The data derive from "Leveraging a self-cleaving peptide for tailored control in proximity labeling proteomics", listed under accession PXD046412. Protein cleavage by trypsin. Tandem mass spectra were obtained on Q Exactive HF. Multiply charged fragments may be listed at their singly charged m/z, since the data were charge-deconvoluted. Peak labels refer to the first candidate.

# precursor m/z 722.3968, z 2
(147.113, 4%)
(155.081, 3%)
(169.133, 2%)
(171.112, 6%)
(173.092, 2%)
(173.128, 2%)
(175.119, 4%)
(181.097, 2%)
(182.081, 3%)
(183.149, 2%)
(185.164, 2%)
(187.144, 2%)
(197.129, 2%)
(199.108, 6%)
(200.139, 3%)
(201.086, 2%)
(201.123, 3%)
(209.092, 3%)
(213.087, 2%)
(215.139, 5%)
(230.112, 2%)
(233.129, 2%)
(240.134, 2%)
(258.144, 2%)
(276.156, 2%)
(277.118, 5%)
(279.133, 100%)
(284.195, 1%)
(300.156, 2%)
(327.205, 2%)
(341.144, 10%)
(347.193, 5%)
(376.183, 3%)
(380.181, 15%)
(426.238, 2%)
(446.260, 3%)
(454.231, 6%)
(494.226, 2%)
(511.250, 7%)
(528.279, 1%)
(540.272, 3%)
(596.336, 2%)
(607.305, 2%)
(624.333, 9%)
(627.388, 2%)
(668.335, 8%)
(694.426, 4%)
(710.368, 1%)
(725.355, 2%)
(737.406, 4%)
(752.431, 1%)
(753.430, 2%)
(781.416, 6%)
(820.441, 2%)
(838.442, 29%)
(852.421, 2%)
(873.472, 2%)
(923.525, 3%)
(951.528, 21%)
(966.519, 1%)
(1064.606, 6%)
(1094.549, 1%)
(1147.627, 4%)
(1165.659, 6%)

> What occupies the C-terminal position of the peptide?
It is tyrosine (Y).

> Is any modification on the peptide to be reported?
No reportable modification.

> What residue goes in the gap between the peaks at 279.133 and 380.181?
The gap comes to 101.048. The residue that fits is threonine (T), residue mass 101.048.

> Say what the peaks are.
279.133 (y2), 838.442 (b9), 951.528 (b10), 380.181 (y3), 341.144 (PDQ internal), 624.333 (PDQIGI internal), 668.335 (b7), 511.250 (PDQIG internal), 454.231 (PDQI internal), 781.416 (b8), 1064.606 (b11), 199.108 (TP internal), 171.112 (IG internal), 1165.659 (b12), 215.139 (IT internal), 182.081 (y1), 923.525 (a10), 200.139 (AK internal), 540.272 (b6), 197.129 (IT-H2O internal), 213.087 (PD internal), 181.097 (TP-H2O internal), 187.144 (IT-CO internal), 284.195 (IGI internal)

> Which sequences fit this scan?
AGAKPDQIGIITPY [99%]

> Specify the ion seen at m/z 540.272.
The identity of the m/z 540.272 peak is b6: the first 6 residues (AGAKPD), charge 1+.

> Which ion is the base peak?
Assignment for m/z 279.133: y2, i.e. the last 2 residues (PY), charge 1+.

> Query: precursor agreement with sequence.
Compared with the calculated m/z (722.3957), the error amounts to +1.5 ppm.

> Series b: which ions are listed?
b6, b7, b8, b9, b10, b11 and b12.